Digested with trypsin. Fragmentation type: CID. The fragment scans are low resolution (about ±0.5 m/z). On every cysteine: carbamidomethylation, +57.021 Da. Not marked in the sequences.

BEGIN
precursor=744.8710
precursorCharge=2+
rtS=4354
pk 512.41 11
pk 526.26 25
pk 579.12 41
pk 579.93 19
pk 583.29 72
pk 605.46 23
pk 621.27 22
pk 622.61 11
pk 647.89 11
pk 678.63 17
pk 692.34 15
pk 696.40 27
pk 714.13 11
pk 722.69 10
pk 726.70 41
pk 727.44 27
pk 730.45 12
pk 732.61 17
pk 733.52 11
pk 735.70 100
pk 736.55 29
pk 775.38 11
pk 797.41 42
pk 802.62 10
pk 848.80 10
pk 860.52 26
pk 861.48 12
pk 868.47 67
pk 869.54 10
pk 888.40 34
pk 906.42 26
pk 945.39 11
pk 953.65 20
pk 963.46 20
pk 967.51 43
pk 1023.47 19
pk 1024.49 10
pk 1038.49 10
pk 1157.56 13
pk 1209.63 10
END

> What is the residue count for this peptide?
It has 14 residues.

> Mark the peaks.
735.70 parent-H2O^2+, 583.29 y5, 868.47 y8, 967.51 y9, 797.41 y7, 888.40 b9-H2O, 696.40 y6, 906.42 b9, 526.26 y4, 621.27 b6, 963.46 b10, 692.34 b7, 945.39 b10-H2O, 775.38 b8-H2O, 1209.63 b12-H2O, 1038.49 y10, 869.54 y8 iso1

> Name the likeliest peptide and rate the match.
YAESAVATLGYTSR - 99%

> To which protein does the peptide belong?
Inactive hydroxysteroid dehydrogenase-like protein 1 (CGI_10001310, K1PEM6), residues 337 to 350.

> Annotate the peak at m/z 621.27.
At m/z 621.27: b6, corresponding to the first 6 residues (YAESAV), charge 1+.